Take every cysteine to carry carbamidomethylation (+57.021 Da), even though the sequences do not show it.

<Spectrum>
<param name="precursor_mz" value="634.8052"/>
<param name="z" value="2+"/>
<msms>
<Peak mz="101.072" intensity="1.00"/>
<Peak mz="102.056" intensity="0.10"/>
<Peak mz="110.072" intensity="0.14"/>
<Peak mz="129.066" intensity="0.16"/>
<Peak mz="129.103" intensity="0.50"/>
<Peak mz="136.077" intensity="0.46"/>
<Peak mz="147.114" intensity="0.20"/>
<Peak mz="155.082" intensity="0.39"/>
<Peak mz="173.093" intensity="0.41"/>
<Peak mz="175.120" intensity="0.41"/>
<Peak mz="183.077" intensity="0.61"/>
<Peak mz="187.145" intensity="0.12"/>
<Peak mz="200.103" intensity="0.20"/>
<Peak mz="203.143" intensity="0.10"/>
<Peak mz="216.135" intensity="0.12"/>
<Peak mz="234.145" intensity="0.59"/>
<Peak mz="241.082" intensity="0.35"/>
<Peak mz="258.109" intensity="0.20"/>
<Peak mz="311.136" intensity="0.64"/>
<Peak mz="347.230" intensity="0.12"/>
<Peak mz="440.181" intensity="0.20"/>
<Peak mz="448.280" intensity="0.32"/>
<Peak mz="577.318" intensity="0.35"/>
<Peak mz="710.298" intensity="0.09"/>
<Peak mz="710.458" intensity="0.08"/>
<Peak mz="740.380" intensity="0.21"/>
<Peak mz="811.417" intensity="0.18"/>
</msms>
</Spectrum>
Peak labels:
147.11 → y1
234.15 → y2
347.23 → y3
448.28 → y4
577.32 → y5
740.38 → y6
811.42 → y7
129.10 → y1-H2O
216.14 → y2-H2O
183.08 → b2-H2O
311.14 → b3-H2O
440.18 → b4-H2O
102.06 → a1
173.09 → a2
200.10 → internal AQ
258.11 → internal QE
101.07 → imm Q
136.08 → imm Y
Proposed sequence: EAQEAYETISK
Estimated probability: 99%
Modifications: none | Molecular formula: C54H85N13O22 | Monoisotopic mass: 1267.5932 Da | Explained intensity: 78% | Bonds covered: 7 of 10 | Taxon: Sordaria macrospora

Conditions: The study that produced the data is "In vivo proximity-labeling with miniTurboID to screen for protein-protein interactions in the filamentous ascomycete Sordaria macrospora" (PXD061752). This sample is of Sordaria macrospora origin. Experimental condition: material: mycelium, biotin affinity-enriched proteins; medium: Biomalt maize medium. The digesting enzyme was trypsin. Which instrument? Q Exactive HF. Where isotope peaks gave a fragment's charge, it was converted to its singly charged m/z.